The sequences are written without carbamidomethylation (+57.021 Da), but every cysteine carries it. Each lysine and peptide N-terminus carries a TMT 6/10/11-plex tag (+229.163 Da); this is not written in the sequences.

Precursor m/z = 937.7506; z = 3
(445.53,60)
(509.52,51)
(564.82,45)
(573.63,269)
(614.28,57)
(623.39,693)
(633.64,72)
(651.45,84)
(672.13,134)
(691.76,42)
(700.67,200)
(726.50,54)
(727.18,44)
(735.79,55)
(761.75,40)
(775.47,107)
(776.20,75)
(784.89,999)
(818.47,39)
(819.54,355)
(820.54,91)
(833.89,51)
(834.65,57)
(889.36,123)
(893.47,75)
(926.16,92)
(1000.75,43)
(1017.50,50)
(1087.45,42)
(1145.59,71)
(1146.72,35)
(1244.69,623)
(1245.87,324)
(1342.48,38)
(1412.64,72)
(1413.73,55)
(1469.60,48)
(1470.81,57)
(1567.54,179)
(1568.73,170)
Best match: QENCGAQQVPAGPGTST[+79.9663]PPSS[+79.9663]PVR, 0.40 or QENCGAQQVPAGPGTS[+79.9663]TPPSS[+79.9663]PVR, 0.30 or QENCGAQQVPAGPGTST[+79.9663]PPS[+79.9663]SPVR, 0.10 or QENCGAQQVPAGPGTS[+79.9663]TPPS[+79.9663]SPVR, 0.05
Source protein: tRNA-dihydrouridine(47) synthase [NAD(P)(+)]-like (DUS3L, Q96G46)
Protein positions: 257-280
Observed mass: 2810.230 Da
Marked peaks (top candidate):
573.63	b8^2+ or a3
651.45	y13-H3PO4^2+
672.13	y12^2+
700.67	y13^2+
726.50	b12-H2O^2+
818.47	b5
819.54	y7
820.54	y7 M+1
833.89	y16^2+
889.36	b6
1017.50	b7
1087.45	y9
1145.59	b8
1146.72	b8 M+1
1244.69	b9
1245.87	b9 M+1
1342.48	y12
1412.64	b11
1413.73	b11 M+1
1470.81	y14
1567.54	y15
1568.73	y15 M+1

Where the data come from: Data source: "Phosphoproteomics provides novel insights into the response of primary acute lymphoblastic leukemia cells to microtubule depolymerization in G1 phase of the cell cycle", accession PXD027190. Sample origin: Homo sapiens. Sample conditions: strain: ALL-5 primary acute lymphoblastic leukemia cells; material: cells (G1 phase, elutriated); health: acute lymphoblastic leukemia; medium: Iscove's Modified Dulbecco's Medium with supplements; extract: phosphopeptide enriched (TiO2 and Fe-NTA). Protease: trypsin. Instrument | Orbitrap Fusion Lumos. Fragment masses are of low resolution, good to about 0.5 m/z.